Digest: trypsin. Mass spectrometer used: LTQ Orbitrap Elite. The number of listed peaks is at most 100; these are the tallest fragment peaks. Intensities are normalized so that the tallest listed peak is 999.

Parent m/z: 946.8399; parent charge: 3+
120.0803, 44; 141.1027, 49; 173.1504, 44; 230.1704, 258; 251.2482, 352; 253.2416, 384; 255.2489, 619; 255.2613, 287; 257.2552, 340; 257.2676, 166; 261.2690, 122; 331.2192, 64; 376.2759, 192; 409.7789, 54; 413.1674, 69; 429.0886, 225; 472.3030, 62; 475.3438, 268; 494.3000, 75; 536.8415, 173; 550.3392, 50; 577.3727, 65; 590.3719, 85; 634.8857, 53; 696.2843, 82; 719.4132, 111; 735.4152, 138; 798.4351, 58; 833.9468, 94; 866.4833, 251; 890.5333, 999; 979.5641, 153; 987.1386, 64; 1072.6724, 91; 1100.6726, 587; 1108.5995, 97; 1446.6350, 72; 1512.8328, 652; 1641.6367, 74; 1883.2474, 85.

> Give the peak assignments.
376.2759 is y1, 475.3438 is y2, 590.3719 is y3, 719.4132 is y4, 866.4833 is y5, 979.5641 is y6, 1108.5995 is y7, 331.2192 is b1, 890.5333 is b4, 494.3000 is b5++, 1100.6726 is b6, 634.8857 is b8++, 1512.8328 is b10, 1072.6724 is a6, 413.1674 is int(PAED), 120.0803 is immonium F, 230.1704 is cleaved tag

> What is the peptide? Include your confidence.
(+229.16)-TSK(+229.16)DPLPAEDM(+15.99)AEIFEDVK(+229.16) (prob. 0.99)

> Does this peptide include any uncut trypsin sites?
Missed after K3; count 1.

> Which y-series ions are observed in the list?
y1, y2, y3, y4, y5, y6 and y7.

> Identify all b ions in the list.
b1, b4, b5, b6, b8 and b10.

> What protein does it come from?
Alanine--glyoxylate aminotransferase 2, mitochondrial (A0A3Q2D6X2), residues 452 to 470.